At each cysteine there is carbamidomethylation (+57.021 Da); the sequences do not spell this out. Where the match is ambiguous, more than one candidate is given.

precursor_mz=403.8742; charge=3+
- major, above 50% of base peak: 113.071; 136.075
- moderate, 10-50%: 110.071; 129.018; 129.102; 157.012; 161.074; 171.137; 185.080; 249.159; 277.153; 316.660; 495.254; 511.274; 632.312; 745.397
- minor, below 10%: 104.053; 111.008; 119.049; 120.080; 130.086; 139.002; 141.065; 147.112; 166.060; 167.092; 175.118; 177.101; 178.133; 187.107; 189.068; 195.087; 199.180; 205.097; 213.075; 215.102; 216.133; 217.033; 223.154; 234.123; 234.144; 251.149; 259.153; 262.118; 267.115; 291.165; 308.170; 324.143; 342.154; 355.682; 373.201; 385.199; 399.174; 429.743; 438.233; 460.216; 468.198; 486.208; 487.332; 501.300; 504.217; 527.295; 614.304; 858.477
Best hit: GMYLLHGFGSK (confident)
PTMs: none
Calculated monoisotopic mass: 1208.6012 Da
Error: -0.4 ppm
Protein match: Choline O-acetyltransferase (bma-cha-1, A0A0H5SEW5)
Taxon: Brugia malayi
Precursor neutral mass: 1208.601 Da
Explained peaks:
| m/z | ion |
|---|---|
| 147.112 | y1 |
| 234.144 | y2 |
| 291.165 | y3 |
| 438.233 | y4 |
| 495.254 | y5 |
| 632.312 | y6 |
| 316.660 | y6^2 |
| 745.397 | y7 |
| 373.201 | y7^2 |
| 858.477 | y8 |
| 429.743 | y8^2 |
| 511.274 | y9^2 |
| 189.068 | b2 |
| 129.102 | y1-H2O |
| 130.086 | y1-NH3 |
| 216.133 | y2-H2O |
| 614.304 | y6-H2O |
| 161.074 | a2 |
| 167.092 | internal HG-CO |
| 177.101 | internal GF-CO |
| 195.087 | internal HG |
| 205.097 | internal GF |
| 223.154 | internal LH-CO |
| 249.159 | internal YL-CO |
| 251.149 | internal LH |
| 262.118 | internal GFG |
| 277.153 | internal YL |
| 308.170 | internal LHG |
| 342.154 | internal HGF |
| 399.174 | internal HGFG |
| 527.295 | internal YLLH |
| 104.053 | imm M |
| 110.071 | imm H |
| 120.080 | imm F |
| 136.075 | imm Y |

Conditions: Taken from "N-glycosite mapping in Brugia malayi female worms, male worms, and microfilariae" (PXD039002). organism=Brugia malayi. The study maps N-linked glycosylation sites across the proteome of the filarial parasite Brugia malayi at three host stages: adult female worms, adult male worms and microfilariae. Tryptic peptides were deglycosylated with PNGase F in 18O water, either without enrichment (total) or after Fbs1-GYR enrichment of N-glycopeptides. Each stage sample was a pooled lysate analysed in technical triplicate. The sample: material: whole worms; time: adult male; treatment: PNGase F deglycosylation in 18O water; extract: total tryptic peptides (no enrichment). Proteins were cut into peptides with trypsin. Measurements were performed with Q Exactive as the instrument.